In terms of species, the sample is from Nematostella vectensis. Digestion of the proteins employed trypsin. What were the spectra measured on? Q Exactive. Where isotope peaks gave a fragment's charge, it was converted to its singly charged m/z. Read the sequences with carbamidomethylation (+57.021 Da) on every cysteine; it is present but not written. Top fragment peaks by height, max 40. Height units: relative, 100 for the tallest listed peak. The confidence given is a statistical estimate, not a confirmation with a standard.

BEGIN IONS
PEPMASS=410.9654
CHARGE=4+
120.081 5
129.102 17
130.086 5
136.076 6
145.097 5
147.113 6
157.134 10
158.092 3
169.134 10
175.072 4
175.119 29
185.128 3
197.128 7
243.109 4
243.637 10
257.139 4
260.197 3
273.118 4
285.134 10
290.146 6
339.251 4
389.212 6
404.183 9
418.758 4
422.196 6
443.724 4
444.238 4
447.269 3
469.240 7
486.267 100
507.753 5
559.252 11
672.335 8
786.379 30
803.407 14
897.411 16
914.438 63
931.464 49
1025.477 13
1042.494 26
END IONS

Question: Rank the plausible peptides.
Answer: HFHHLNQQIPVDR (prob. 99%)

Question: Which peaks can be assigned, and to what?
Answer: y4 486.267, b7 914.438, b6 786.379, y1 175.119, b8 1042.494, b7-NH3 897.411, b8-NH3 1025.477, b4 559.252, b2 285.134, int(PV-CO) 169.134, y4 2+ 243.637, b3-H2O 404.183, b5 672.335, y4-NH3 469.240, int(PV) 197.128, b3 422.196, y3 389.212, y2 290.146, F immonium 120.081, a2 257.139, y2-NH3 273.118, int(NQ) 243.109, y1-NH3 158.092

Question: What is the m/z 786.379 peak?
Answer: Ion: b6. m/z: 786.379. Corresponds to the first 6 residues (HFHHLN), charge 1+.

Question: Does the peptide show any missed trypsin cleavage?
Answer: No.

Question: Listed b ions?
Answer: b2, b3, b4, b5, b6, b7 and b8.

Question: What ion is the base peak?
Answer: m/z 486.267 is assigned as y4, that is, the last 4 residues (PVDR), charge 1+.